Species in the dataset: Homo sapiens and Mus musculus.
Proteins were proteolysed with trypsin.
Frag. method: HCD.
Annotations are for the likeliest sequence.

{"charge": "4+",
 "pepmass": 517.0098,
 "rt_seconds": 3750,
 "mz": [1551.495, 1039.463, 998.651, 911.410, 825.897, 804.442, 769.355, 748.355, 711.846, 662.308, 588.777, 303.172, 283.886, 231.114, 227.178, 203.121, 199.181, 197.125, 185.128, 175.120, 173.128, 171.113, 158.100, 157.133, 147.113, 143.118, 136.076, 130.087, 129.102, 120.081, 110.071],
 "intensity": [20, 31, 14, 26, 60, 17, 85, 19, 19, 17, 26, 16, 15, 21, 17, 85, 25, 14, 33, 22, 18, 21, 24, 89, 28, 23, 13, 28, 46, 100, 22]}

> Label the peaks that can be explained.
110.071: imm H | 120.081: imm F | 129.102: y1-H2O | 130.087: y1-NH3 | 136.076: imm Y | 143.118: VA-CO internal | 147.113: y1 | 157.133: AL-CO internal | 171.113: VA internal | 185.128: AL internal | 203.121: a2 | 231.114: b2 | 588.777: y10 2+ | 662.308: y11 2+ | 711.846: y12 2+ | 748.355: y7 | 769.355: y13 2+ | 825.897: y14 2+ | 911.410: y8 | 1039.463: y9

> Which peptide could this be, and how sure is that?
MVALIDVFHQYSGREGDK
Match probability: 99%

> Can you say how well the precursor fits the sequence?
m/z calculated: 517.0097. Resulting error: +0.1 ppm.

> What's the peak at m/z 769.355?
m/z 769.355 corresponds to y13 2+, i.e. the last 13 residues (DVFHQYSGREGDK), charge 2+.